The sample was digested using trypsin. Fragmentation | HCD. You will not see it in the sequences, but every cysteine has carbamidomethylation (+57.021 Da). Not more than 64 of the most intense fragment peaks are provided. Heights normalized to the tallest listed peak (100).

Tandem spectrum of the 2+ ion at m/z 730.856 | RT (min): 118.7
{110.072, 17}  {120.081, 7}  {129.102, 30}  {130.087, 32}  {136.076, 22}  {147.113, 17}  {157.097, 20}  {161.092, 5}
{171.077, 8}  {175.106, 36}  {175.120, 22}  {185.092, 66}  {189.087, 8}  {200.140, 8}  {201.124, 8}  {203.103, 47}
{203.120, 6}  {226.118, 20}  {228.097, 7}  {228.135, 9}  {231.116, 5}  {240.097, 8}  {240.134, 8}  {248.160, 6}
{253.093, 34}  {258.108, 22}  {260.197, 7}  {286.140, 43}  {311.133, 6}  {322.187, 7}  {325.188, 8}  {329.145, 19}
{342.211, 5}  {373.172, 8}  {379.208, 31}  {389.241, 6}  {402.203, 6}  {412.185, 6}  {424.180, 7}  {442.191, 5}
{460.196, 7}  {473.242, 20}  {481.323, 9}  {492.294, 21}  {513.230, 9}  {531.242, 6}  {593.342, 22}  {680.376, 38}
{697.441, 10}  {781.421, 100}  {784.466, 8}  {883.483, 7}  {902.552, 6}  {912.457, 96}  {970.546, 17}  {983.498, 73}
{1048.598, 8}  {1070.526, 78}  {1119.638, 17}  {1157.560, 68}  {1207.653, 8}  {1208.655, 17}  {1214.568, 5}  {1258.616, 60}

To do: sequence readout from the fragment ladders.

The precursor has m/z 730.856 and charge 2+, which gives a neutral mass of 1459.697 Da.

y ions: C-terminus first, starting mass water plus a proton (19.018):
y1 175.120: +156.102 = R
y2 322.187: +147.067 = F
y3 379.208: +57.021 = G
y4 492.294: +113.086 = L/I
y5 593.342: +101.048 = T
y6 680.376: +87.034 = S
y7 781.421: +101.045 = T
y8 912.457: +131.036 = M
y9 983.498: +71.041 = A
y10 1070.526: +87.028 = S
y11 1157.560: +87.034 = S
y12 1258.616: +101.056 = T
Step from the final y ion to the whole peptide (MH+): 202.09 = possibly A + M, or T + T

Partial sequence: <gap 202.09>TSSAMTSTLGFR. I and L are not distinguished.

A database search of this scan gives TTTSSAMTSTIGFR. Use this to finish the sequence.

The gap of 202.09 is TT, calculated 202.095.
Its calculated mass is 1459.698 Da, and the precursor gives 1459.697.

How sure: 0.99
Assigned peaks: 120.081 Imm-F | 161.092 internal-TS-28 | 171.077 internal-TS-18 | 175.106 a2 | 175.120 y1 | 185.092 b2-18 | 189.087 internal-TS | 203.103 b2 | 286.140 b3-18 | 322.187 y2 | 373.172 b4-18 | 379.208 y3 | 492.294 y4 | 531.242 b6-18 | 593.342 y5 | 680.376 y6 | 781.421 y7 | 912.457 y8 | 983.498 y9 | 1070.526 y10 | 1157.560 y11 | 1258.616 y12